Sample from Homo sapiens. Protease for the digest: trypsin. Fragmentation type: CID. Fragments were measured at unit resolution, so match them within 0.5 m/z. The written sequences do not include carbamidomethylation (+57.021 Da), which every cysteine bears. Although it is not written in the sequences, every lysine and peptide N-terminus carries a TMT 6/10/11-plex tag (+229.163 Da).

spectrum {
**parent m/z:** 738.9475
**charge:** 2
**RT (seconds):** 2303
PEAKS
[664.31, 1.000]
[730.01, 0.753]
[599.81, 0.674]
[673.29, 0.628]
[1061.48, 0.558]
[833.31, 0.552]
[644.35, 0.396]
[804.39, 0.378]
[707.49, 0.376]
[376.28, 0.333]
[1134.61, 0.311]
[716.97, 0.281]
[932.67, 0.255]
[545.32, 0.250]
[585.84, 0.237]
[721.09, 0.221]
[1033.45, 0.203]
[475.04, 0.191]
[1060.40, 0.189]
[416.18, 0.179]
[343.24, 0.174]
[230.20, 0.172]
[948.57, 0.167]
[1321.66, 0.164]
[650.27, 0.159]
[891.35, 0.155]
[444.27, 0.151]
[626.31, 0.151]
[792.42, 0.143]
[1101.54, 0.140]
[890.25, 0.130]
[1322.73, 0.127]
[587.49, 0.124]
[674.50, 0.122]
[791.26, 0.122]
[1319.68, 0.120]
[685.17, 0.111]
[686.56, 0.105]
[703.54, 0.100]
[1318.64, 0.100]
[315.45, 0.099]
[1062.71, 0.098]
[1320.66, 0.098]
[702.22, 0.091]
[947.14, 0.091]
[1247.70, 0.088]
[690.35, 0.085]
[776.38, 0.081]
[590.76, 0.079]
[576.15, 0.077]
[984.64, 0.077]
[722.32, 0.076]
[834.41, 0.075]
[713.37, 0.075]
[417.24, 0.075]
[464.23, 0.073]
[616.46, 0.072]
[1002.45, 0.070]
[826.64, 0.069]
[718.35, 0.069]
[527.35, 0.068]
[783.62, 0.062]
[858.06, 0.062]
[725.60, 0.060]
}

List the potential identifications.
LTTVCPTVK - confident

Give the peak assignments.
376.28 is y1, 475.04 is y2, 576.15 is y3, 673.29 is y4, 833.31 is y5, 932.67 is y6, 1033.45 is y7, 1134.61 is y8, 343.24 is b1, 444.27 is b2, 545.32 is b3, 644.35 is b4, 804.39 is b5, 1002.45 is b7, 1101.54 is b8, 527.35 is b3-H2O, 626.31 is b4-H2O, 984.64 is b7-H2O, 416.18 is a2, 616.46 is a4, 776.38 is a5, 730.01 is parent-H2O++, 834.41 is y5 isotope